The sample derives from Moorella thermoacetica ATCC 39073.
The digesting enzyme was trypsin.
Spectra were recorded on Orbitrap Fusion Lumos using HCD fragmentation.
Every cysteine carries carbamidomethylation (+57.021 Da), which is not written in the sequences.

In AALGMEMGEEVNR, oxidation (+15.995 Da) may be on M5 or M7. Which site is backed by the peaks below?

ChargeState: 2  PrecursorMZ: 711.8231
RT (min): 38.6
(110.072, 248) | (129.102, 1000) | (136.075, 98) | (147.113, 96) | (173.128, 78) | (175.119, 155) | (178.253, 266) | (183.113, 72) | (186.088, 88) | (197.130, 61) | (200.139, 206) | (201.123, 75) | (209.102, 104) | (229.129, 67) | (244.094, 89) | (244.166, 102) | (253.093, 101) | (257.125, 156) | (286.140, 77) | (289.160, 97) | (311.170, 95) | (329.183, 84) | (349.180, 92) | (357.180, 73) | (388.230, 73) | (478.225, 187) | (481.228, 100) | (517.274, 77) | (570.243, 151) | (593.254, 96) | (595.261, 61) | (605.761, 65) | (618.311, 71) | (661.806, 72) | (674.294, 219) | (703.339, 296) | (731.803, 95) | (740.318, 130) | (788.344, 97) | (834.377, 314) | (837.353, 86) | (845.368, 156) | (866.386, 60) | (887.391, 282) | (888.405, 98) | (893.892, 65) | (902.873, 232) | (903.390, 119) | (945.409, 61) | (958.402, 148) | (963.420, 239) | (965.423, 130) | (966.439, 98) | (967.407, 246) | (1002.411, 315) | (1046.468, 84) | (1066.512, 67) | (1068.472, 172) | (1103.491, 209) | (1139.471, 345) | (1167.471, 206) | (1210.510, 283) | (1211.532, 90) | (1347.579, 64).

M5 is the modified position, so the peptide reads AALGM[Oxidation]EMGEEVNR. Looking at y(7) at 834.377 and y(8) at 963.420, the match is with M5, not with M7.

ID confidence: secure
Peak assignments: y(1) = 175.12, y(2) = 289.16, y(3) = 388.23, y(4) = 517.27, y(6) = 703.34, y(7) = 834.38, y(8)-H2O = 945.41, y(8) = 963.42, y(10) = 1167.47